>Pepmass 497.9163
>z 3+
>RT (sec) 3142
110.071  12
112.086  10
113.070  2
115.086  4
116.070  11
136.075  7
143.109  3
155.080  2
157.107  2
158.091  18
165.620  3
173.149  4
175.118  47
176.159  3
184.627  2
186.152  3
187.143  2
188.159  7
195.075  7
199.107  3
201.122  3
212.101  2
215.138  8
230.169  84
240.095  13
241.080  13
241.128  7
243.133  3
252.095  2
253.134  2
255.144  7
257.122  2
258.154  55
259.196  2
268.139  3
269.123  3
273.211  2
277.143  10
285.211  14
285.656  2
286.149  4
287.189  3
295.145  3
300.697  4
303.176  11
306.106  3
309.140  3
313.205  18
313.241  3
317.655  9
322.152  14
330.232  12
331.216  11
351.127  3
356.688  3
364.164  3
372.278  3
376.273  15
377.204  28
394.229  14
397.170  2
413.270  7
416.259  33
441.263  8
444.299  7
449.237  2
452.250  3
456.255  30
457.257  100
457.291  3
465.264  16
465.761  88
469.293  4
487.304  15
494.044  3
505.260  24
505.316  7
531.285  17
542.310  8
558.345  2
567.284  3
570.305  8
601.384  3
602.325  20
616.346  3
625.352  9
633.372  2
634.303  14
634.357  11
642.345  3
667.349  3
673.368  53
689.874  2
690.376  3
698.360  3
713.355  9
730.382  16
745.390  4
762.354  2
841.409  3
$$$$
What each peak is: [(175.118, "y1 +R"), (303.176, "y2 +Q"), (416.259, "y3 +L"), (531.285, "y4 +D"), (602.325, "y5 +A"), (730.382, "y6 +Q"), (377.204, "b1 +(tmt)-M(ox)"), (505.260, "b2 +Q"), (634.303, "b3 +E"), (762.354, "b4 +Q"), (157.107, "y1-H2O"), (158.091, "y1-NH3"), (286.149, "y2-NH3"), (713.355, "y6-NH3"), (356.688, "y6-H2O^2"), (841.409, "y7-NH3"), (441.263, "b2-CH4SO"), (570.305, "b3-CH4SO"), (698.360, "b4-CH4SO"), (112.086, "Imm-R-NH3"), (230.169, "whole tag")]
Sequence: (tmt)-M(ox)QEQQADLQR
Probability correct: 0.99
Alternatives: -
Elemental formula: C57[13C]4H103N18[15N]O22S; Calculated monoisotopic mass: 1490.7350 Da; Explained intensity: 33%; Cleavages seen: 9 of 9; Order not shown by the fragments: none

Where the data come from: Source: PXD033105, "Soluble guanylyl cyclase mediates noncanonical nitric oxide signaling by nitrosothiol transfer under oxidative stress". Species listed for the study: Mus musculus and Rattus norvegicus. Proteins were digested with trypsin. Instrument of acquisition: Q Exactive HF.